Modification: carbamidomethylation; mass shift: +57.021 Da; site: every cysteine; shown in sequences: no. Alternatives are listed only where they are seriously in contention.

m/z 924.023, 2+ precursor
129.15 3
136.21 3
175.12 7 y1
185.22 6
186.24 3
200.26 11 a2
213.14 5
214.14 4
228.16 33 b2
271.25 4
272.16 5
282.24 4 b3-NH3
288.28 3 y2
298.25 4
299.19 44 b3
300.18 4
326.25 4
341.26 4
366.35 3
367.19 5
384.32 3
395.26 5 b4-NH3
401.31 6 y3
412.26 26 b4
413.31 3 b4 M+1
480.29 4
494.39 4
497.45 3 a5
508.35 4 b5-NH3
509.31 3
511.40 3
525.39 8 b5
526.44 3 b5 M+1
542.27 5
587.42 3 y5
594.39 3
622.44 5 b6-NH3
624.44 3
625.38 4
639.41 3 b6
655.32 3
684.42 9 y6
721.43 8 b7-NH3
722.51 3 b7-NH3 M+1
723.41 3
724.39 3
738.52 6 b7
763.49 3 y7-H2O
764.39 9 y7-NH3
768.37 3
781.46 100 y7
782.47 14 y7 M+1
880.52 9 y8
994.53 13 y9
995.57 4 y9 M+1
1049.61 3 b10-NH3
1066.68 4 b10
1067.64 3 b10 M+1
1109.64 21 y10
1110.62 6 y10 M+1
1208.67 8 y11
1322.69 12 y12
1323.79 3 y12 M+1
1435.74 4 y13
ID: NLALLNVDNVPPGEILR
Probability correct: 0.99
Calculated mass: 1846.0312 Da; Share of listed intensity explained: 80%; Bonds covered: 14 of 16; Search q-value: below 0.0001; Protein: Uncharacterized protein (SPN3US_0041, G5DED4); Location: 247-263; Organism: Salmonella phage; Neutral mass: 1846.031 Da

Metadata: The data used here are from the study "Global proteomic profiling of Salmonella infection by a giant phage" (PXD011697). Sample source (organism): Salmonella phage SPN3US. Recorded for this sample: material: cells; medium: M9CA medium with glucose. Proteolytic enzyme: trypsin. Instrument: Orbitrap Fusion Lumos. Expect fragment mass errors of up to 0.5 m/z.